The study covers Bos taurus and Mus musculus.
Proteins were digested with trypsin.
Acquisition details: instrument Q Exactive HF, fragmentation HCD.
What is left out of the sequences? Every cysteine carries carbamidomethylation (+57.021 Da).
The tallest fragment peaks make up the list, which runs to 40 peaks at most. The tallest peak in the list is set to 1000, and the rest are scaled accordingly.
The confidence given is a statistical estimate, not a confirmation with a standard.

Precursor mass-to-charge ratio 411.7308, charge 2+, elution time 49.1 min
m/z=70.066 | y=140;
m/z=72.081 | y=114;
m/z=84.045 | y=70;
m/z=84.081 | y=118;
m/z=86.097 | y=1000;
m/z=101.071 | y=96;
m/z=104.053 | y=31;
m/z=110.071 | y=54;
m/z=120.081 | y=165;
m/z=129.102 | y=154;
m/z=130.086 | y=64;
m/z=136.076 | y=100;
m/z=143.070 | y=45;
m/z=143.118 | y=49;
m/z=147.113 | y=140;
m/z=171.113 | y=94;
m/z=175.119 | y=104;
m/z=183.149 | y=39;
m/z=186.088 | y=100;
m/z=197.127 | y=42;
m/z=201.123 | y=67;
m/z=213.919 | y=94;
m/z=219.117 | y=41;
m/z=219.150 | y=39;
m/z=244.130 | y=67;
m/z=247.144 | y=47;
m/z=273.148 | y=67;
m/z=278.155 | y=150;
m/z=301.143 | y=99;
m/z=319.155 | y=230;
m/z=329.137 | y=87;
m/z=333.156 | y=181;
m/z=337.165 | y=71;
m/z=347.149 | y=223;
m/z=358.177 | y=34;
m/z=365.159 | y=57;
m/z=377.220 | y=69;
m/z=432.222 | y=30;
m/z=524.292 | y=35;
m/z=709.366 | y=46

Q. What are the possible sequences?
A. {"LGQFVMK": "99%"}

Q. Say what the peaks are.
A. immonium V = 72.081, immonium Q-17 = 84.045, immonium K-17 = 84.081, immonium L/I = 86.097, immonium Q = 101.071, immonium M = 104.053, immonium F = 120.081, y1-18 = 129.102, y1-17 = 130.086, a2 = 143.118, y1 = 147.113, b2 = 171.113, int(GQ) = 186.088, int(FV-28) = 219.150, int(FV) = 247.144, y2 = 278.155, int(GQF) = 333.156, y3 = 377.220, int(GQFV) = 432.222, y4 = 524.292, y6 = 709.366

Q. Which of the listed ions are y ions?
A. y1, y2, y3, y4 and y6.

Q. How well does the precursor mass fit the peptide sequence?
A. The calculated m/z comes out at 411.7307, for an error of +0.1 ppm.

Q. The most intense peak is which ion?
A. It is immonium L/I at m/z 86.097: the immonium ion of leucine or isoleucine.